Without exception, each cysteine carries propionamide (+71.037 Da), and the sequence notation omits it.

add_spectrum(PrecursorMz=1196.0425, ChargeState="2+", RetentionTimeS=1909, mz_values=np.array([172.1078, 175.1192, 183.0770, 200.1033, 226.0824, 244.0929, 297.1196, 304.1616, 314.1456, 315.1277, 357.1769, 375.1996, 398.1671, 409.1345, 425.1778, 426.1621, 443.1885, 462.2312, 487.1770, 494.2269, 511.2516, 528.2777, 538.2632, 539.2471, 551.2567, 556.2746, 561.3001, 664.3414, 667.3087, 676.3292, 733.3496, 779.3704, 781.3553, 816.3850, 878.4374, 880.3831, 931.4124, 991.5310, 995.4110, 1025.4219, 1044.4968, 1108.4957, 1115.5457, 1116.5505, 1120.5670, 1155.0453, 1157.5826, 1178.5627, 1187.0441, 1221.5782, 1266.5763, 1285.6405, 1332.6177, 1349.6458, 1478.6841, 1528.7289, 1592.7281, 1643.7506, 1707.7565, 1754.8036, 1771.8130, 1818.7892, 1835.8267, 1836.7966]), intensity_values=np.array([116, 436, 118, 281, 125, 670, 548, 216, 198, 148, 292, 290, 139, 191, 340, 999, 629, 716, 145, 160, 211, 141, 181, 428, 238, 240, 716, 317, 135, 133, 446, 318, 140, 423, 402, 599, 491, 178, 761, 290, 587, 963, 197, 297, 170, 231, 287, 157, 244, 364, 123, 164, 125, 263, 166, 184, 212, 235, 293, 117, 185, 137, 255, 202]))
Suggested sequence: QANEIQDNEQILDM[Oxidation]GDVSAER (confidence 99%)
Chemical formula: C95H155N29O41S
Theoretical neutral mass: 2390.0656 Da
Precursor error: +2.0 ppm
Intensity explained: 81%
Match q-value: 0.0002
Measured neutral mass: 2390.070 Da
Order taken from the database: Q1-A2
Fragment assignments:
- a2, 172.1078
- y1, 175.1192
- b2-NH3, 183.0770
- b2, 200.1033
- NE-H2O internal, 226.0824
- NE internal, 244.0929
- b3-NH3, 297.1196
- y2, 304.1616
- b3, 314.1456
- ANE internal, 315.1277
- NEI internal, 357.1769
- y3, 375.1996
- b4-H2O, 425.1778
- b4-NH3, 426.1621
- b4, 443.1885
- y4, 462.2312
- QDNE internal, 487.1770
- a5, 528.2777
- b5-H2O, 538.2632
- b5-NH3, 539.2471
- b5, 556.2746
- y5, 561.3001
- b6-NH3, 667.3087
- y6, 676.3292
- y7, 733.3496
- b7-H2O, 781.3553
- y8-CH4SO, 816.3850
- y8, 880.3831
- y9-CH4SO, 931.4124
- y9, 995.4110
- b9-NH3, 1025.4219
- y10-CH4SO, 1044.4968
- y10, 1108.4957
- y11-CH4SO, 1157.5826
- precursor-H2O++, 1187.0441
- y11, 1221.5782
- y12-CH4SO, 1285.6405
- y12-NH3, 1332.6177
- y12, 1349.6458
- y13, 1478.6841
- y14-CH4SO, 1528.7289
- y14, 1592.7281
- y15-CH4SO, 1643.7506
- y15, 1707.7565
- y16-CH4SO, 1771.8130
- y16-NH3, 1818.7892
- y16, 1835.8267

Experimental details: The proteins had been digested by trypsin. Data acquired on Q Exactive.